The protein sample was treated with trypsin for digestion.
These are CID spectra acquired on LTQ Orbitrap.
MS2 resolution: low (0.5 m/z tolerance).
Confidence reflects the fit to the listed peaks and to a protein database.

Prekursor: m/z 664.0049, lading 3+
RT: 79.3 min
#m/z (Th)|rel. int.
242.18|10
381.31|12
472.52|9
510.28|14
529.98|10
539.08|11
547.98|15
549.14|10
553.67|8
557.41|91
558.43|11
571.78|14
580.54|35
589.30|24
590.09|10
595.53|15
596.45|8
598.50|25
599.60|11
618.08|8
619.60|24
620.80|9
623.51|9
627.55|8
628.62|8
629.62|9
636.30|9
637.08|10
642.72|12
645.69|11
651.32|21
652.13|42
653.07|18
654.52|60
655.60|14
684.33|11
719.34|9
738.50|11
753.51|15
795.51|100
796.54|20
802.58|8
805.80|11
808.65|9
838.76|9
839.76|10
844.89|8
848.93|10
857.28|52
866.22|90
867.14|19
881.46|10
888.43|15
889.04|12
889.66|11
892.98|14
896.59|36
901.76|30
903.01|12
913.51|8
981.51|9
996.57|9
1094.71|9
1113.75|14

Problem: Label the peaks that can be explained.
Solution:
* 381.31 = y3
* 510.28 = y4
* 623.51 = y5
* 738.50 = y6
* 795.51 = y7
* 896.59 = y8
* 619.60 = y11²⁺
* 866.22 = y16²⁺
* 901.76 = y17²⁺
* 753.51 = b8
* 981.51 = b10
* 1094.71 = b11
* 547.98 = b11²⁺
* 598.50 = b12²⁺
* 805.80 = b16²⁺
* 848.93 = b17²⁺
* 857.28 = y16-H2O²⁺
* 242.18 = b3-H2O
* 539.08 = b11-H2O²⁺
* 618.08 = b13-H2O²⁺
* 913.51 = b18-H2O²⁺
* 684.33 = b14²⁺ or y12²⁺
* 796.54 = y7 isotope

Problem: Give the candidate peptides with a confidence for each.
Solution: STAPGPLELDLTGDLESFK
Probability correct: 99%

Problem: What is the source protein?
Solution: Rho GDP-dissociation inhibitor 1 (Arhgdia, Q99PT1), residues 80 to 98.